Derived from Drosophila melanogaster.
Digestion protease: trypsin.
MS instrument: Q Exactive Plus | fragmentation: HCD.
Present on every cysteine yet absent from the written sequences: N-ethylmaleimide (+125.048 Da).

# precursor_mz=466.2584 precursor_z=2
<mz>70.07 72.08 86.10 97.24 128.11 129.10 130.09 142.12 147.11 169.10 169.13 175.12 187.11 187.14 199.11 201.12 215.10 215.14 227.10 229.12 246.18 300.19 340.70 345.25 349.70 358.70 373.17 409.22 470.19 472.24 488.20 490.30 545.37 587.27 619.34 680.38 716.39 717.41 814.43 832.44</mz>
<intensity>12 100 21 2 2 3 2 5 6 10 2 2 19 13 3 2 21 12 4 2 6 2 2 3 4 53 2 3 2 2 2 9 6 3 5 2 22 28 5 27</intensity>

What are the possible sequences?
* VDGDSLVVK 99%

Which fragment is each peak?
147.11 = y_1+; 246.18 = y_2+; 345.25 = y_3+; 545.37 = y_5+; 717.41 = y_7+; 832.44 = y_8+; 215.10 = b_2+; 587.27 = b_6+; 129.10 = y_1-H2O+; 130.09 = y_1-NH3+; 814.43 = y_8-H2O+; 187.11 = a_2+; 201.12 = int(SL); 300.19 = int(SLV); 373.17 = int(GDSL); 72.08 = immonium V; 86.10 = immonium L/I

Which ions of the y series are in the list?
y1, y2, y3, y5, y7 and y8.

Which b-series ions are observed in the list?
b2 and b6.

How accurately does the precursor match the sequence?
Theoretical m/z = 466.2584, thus error = 0.0 ppm.